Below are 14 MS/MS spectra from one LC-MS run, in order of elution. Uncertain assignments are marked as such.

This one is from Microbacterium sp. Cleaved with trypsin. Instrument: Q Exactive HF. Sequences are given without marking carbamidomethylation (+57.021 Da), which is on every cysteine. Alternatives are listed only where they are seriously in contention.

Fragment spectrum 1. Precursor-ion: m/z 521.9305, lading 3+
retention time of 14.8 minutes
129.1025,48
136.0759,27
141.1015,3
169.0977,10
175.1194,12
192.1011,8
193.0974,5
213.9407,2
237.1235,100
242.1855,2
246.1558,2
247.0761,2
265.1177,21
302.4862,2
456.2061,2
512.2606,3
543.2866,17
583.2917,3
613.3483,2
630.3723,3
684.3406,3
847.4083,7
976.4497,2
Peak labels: 175.1194 [y1 +R], 630.3723 [y5], 543.2866 [y10++], 265.1177 [b2 +TY], 613.3483 [y5-NH3], 237.1235 [a2], 141.1015 [PA-CO internal], 169.0977 [PA internal], 456.2061 [PATGE internal], 136.0759 [Y immonium]
Peptide call: TYVDPATGEPTTRR
Reliability: fairly confident
PTMs: none
Neutral mass: 1562.770 Da
Further peaks fit a co-eluting peptide: LKMDTEYTAHEAR [z=3] - 242.1855 [b2], 246.1558 [y2], 512.2606 [y4], 583.2917 [y5], 684.3406 [y6], 847.4083 [y7], 976.4497 [y8]

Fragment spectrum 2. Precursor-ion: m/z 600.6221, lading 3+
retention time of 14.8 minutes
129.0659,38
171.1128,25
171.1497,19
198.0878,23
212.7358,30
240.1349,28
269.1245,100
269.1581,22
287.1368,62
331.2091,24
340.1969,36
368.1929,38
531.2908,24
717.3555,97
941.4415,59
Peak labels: 331.2091 [y3 +VGR], 531.2908 [y5 +AE], 717.3555 [y7 +DA], 941.4415 [y9 +SH], 129.0659 [b2 +AG], 287.1368 [b4 +GT], 269.1245 [b4-H2O], 368.1929 [b5-H2O], 171.1128 [VA internal]
Peptide call: AGGTVVASTDSHDAAEVGR
Reliability: fairly confident
PTMs: none
Neutral mass: 1798.844 Da

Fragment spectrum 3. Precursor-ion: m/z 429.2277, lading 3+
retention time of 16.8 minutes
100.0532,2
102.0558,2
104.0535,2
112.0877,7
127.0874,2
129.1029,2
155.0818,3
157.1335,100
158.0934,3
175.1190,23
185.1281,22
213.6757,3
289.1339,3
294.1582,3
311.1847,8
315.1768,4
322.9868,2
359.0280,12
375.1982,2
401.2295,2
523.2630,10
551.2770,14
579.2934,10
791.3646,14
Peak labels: 175.1190 [y1 +R], 579.2934 [y5], 791.3646 [y7 +PD], 551.2770 [y10++ +GPR], 185.1281 [b2 +AL], 158.0934 [y1-NH3], 289.1339 [y2-NH3], 157.1335 [a2], 127.0874 [GP-CO internal], 155.0818 [GP internal], 311.1847 [GPR internal], 104.0535 [M immonium], 112.0877 [R-NH3 immonium]
Peptide call: ALGPRPDTATMR
Reliability: fairly confident
PTMs: none
Neutral mass: 1284.661 Da

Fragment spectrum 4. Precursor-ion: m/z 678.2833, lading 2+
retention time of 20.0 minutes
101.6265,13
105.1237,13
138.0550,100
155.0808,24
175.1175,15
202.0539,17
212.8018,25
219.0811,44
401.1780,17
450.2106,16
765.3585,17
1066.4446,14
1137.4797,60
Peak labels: 175.1175 [y1 +R], 450.2106 [y4 +GSM], 765.3585 [y7 +SVE], 1066.4446 [y10 +DAD], 1137.4797 [y11 +A], 219.0811 [b2 +AM[Oxidation]], 155.0808 [b2-CH4SO]
Peptide call: AM[Oxidation]ADADSVEGSMR
Reliability: fairly confident
PTMs: oxidation on M2
Neutral mass: 1354.552 Da

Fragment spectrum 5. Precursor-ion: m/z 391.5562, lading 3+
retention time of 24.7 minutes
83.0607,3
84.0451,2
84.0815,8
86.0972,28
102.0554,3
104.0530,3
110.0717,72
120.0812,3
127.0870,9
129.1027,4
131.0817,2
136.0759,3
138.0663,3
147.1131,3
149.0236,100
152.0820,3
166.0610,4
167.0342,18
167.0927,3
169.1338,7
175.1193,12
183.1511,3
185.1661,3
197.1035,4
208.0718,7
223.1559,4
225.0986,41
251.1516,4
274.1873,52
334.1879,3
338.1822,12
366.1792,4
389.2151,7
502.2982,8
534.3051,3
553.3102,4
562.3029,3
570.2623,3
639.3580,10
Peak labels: 175.1193 [y1 +R], 274.1873 [y2 +V], 389.2151 [y3 +D], 502.2982 [y4 +L], 639.3580 [y5 +H], 225.0986 [b2 +SH], 338.1822 [b3 +I], 534.3051 [b5 +PV], 197.1035 [a2], 223.1559 [HI-CO internal], 251.1516 [HI internal], 334.1879 [PVH internal], 366.1792 [HLD internal], 562.3029 [PVHLD internal], 86.0972 [L/I immonium], 110.0717 [H immonium]
Peptide call: SHIPVHLDVR
Reliability: confident
PTMs: none
Neutral mass: 1171.647 Da

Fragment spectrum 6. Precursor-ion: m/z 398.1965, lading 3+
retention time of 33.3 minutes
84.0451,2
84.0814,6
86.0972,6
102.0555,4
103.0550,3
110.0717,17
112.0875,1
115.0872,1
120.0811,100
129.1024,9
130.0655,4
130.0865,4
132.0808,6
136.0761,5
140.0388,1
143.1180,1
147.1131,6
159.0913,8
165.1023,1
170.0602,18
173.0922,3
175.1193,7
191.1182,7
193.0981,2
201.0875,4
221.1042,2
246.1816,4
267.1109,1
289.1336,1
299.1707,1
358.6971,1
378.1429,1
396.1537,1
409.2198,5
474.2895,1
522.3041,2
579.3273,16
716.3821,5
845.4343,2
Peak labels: 175.1193 [y1 +R], 409.2198 [y3 +SF], 522.3041 [y4 +I], 579.3273 [y5 +G], 716.3821 [y6 +H], 358.6971 [y6++], 845.4343 [y7 +E], 191.1182 [a2], 173.0922 [AE-CO internal], 201.0875 [AE internal], 267.1109 [EH internal], 378.1429 [EEH-H2O internal], 396.1537 [EEH internal], 84.0451 [E-H2O immonium], 86.0972 [L/I immonium], 102.0555 [E immonium], 110.0717 [H immonium], 112.0875 [R-NH3 immonium], 120.0811 [F immonium]
Peptide call: FAEEHGISFR
Reliability: confident
PTMs: none
Neutral mass: 1191.568 Da

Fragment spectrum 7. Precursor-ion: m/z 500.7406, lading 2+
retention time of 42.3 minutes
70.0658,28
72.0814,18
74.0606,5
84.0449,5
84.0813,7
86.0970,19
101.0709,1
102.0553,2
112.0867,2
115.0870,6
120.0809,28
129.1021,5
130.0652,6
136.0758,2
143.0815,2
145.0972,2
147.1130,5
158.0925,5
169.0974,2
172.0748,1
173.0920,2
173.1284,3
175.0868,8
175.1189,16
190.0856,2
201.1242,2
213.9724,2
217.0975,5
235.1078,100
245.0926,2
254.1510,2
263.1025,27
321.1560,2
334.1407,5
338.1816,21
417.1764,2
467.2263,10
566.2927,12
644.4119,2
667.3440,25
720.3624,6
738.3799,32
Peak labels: 175.1189 [y1 +R], 338.1816 [y2 +Y], 467.2263 [y3 +E], 566.2927 [y4 +V], 667.3440 [y5 +T], 738.3799 [y6 +A], 263.1025 [b2 +DF], 334.1407 [b3 +A], 158.0925 [y1-NH3], 321.1560 [y2-NH3], 720.3624 [y6-H2O], 245.0926 [b2-H2O], 417.1764 [b4-H2O], 235.1078 [a2], 145.0972 [AT-CO internal], 173.0920 [AT internal], 173.1284 [TV-CO internal], 201.1242 [TV internal], 72.0814 [V immonium], 74.0606 [T immonium], 84.0449 [E-H2O immonium], 102.0553 [E immonium], 112.0867 [R-NH3 immonium], 120.0809 [F immonium], 136.0758 [Y immonium]
Peptide call: DFATVEYR
Reliability: confident
PTMs: none
Neutral mass: 999.467 Da

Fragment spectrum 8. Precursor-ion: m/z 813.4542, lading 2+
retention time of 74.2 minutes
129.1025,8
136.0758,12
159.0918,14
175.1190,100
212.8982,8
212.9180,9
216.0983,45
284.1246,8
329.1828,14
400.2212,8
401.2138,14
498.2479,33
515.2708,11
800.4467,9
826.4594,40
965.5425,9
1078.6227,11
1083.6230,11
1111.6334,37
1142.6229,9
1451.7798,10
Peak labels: 175.1190 [y1 +R], 515.2708 [y4 +PGW], 826.4594 [y7 +PTI], 216.0983 [b2 +TN], 329.1828 [b3 +L], 400.2212 [b4 +A], 800.4467 [b7 +MLR], 1111.6334 [b10 +PTI], 1451.7798 [b13 +PGW], 498.2479 [y4-NH3], 965.5425 [y8-NH3], 1078.6227 [y9-NH3], 159.0918 [W immonium]
Peptide call: TNLAMLRPTIPGWR
Reliability: fairly confident
PTMs: none
Neutral mass: 1624.894 Da

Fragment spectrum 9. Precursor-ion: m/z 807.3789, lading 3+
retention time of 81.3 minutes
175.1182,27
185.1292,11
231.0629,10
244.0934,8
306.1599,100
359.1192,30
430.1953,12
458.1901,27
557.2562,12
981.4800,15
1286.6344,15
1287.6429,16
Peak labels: 175.1182 [y1 +R], 306.1599 [y2 +M], 981.4800 [y8], 1286.6344 [y11 +PAH], 244.0934 [b3 +GAD], 359.1192 [b4 +D], 458.1901 [b5 +V], 557.2562 [b6 +V], 430.1953 [a5], 231.0629 [DD internal], 1287.6429 [y11 isotope]
Peptide call: GADDVVLEGDYPAHAQTFLDMR
Reliability: fairly confident
PTMs: none
Neutral mass: 2419.115 Da

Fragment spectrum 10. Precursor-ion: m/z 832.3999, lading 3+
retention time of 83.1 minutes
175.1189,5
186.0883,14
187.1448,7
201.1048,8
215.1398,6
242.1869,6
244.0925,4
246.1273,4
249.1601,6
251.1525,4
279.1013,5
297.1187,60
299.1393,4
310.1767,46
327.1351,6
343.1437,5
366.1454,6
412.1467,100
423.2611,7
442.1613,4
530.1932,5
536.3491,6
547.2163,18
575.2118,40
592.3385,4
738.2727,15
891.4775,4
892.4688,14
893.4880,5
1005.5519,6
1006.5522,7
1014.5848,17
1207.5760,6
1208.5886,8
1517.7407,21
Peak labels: 310.1767 [y2 +YK], 423.2611 [y3 +I], 536.3491 [y4 +L], 1014.5848 [y8], 297.1187 [b3 +[Gln->pyro-Glu]-QGQ], 412.1467 [b4 +D], 575.2118 [b5 +Y], 738.2727 [b6 +Y], 547.2163 [a5], 186.0883 [GQ internal], 242.1869 [LK internal], 244.0925 [QD internal], 251.1525 [HI internal], 299.1393 [YY-CO internal], 327.1351 [YY internal], 343.1437 [PMN internal], 442.1613 [DYY internal]
Peptide call: [Gln->pyro-Glu]-QGQDYYLKPMNCPMHILIYK
Reliability: fairly confident
PTMs: cyclisation to pyroglutamate on the N-terminus
Neutral mass: 2494.178 Da

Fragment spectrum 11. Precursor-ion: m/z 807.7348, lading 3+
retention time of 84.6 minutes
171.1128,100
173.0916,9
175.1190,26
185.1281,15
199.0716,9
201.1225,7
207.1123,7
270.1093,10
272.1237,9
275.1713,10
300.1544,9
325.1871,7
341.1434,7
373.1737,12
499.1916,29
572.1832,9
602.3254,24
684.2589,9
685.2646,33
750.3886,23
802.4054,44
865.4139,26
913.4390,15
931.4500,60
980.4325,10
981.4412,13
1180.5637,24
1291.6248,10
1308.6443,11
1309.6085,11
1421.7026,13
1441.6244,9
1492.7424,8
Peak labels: 275.1713 [y3 +GAK], 750.3886 [y7], 865.4139 [y8 +D], 980.4325 [y9 +D], 1180.5637 [y11 +TV], 1421.7026 [y13 +IQ], 1492.7424 [y14 +A], 171.1128 [b2 +AV], 300.1544 [b3 +E], 201.1225 [y2-NH3], 373.1737 [y4-NH3], 272.1237 [AEA internal]
Peptide call: AVESAGLTAEAIQTVDDFGRDGAK
Reliability: fairly confident
PTMs: none
Neutral mass: 2420.183 Da

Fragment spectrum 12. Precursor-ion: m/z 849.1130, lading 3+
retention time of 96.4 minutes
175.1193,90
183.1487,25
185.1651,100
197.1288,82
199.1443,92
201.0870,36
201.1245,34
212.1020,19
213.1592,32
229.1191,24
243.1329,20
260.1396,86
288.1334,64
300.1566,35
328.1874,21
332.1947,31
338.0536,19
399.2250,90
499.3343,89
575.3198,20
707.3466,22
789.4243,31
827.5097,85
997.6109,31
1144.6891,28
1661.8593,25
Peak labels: 175.1193 [y1 +R], 499.3343 [y4 +PVK], 827.5097 [y8], 997.6109 [y10 +AV], 1144.6891 [y11 +F], 1661.8593 [y16], 199.1443 [b2 +VV], 328.1874 [b3 +E], 399.2250 [b4 +A], 197.1288 [PV internal], 201.0870 [EA internal], 201.1245 [IS internal], 229.1191 [VE internal], 300.1566 [VEA internal]
Peptide call: VVEAVMAAISDEGEFAVGSAIPVKR
Reliability: fairly confident
PTMs: none
Neutral mass: 2544.317 Da

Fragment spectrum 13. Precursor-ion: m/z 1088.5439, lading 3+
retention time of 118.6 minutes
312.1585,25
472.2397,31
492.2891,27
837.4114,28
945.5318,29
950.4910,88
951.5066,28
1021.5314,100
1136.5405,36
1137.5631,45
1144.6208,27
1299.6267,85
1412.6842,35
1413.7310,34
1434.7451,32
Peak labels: 492.2891 [y4], 837.4114 [y7 +ESE], 1021.5314 [y9 +AL], 1136.5405 [y10 +D], 1299.6267 [y11 +Y], 1412.6842 [y12 +L], 472.2397 [b5], 950.4910 [b9]
Peptide call: AALDTLVEHYDRPEVAALYDALESEFVAR
Reliability: fairly confident
PTMs: none
Neutral mass: 3262.610 Da

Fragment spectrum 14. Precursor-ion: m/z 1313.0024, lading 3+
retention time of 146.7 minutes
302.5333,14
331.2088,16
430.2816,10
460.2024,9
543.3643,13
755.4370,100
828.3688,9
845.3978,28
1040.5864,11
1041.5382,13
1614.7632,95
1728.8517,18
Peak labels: 331.2088 [y3 +VGR], 430.2816 [y4 +V], 543.3643 [y5 +I], 755.4370 [y7 +PD], 1041.5382 [y10 +NGD], 1614.7632 [y15], 460.2024 [b5], 845.3978 [b9], 828.3688 [b9-NH3]
Peptide call: STAAELSANPDLPLALVGDFNIIPFDVDNGDPDIVVGR
Reliability: tentative
Neutral mass: 3935.985 Da